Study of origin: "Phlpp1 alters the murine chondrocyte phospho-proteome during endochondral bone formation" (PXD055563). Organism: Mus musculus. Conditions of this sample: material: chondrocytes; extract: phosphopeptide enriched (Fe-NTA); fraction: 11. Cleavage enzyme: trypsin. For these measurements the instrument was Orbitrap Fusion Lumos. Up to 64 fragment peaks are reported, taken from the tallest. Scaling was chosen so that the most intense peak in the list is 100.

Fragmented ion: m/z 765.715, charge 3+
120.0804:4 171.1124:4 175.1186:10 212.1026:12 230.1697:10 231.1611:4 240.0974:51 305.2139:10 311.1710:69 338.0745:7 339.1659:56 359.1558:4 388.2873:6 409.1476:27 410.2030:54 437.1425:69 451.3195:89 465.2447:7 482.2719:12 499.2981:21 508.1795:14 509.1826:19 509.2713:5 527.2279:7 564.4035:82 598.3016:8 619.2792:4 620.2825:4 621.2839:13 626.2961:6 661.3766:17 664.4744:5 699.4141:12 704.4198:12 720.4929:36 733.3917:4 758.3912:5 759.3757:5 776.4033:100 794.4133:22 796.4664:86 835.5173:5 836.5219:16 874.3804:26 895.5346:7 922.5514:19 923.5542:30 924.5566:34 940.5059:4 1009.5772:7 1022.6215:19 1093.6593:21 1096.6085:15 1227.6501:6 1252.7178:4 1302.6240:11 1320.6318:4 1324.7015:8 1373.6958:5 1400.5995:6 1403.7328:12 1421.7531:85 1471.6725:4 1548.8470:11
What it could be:
  [TMTpro]-RMS[Phospho]DPPMSNVPTVPNLR (99%)
Share of listed intensity explained: 40%
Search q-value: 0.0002
Source protein: SH3 domain-binding protein 2 (Sh3bp2, Q06649)
Protein positions: 275-291
Organism: Mus musculus
Measured neutral mass: 2294.123 Da
Residues whose order the peaks leave open: M2-D4, T12-V13, P14-L16
Fragment annotation:
175.1186,y1
499.2981,y4
699.4141,y6
796.4664,y7
895.5346,y8
1009.5772,y9
1096.6085,y10
1227.6501,y11
1324.7015,y12
1421.7531,y13
231.1611,b1²⁺
874.3804,b4
1400.5995,b9
482.2719,y4-NH3
1403.7328,y13-H2O
661.3766,b3-H3PO4
776.4033,b4-H3PO4
1302.6240,b9-H3PO4
311.1710,internal NVP
509.2713,internal PTVPN
527.2279,internal PPMSN
626.2961,internal PPMSNV
305.2139,intact tag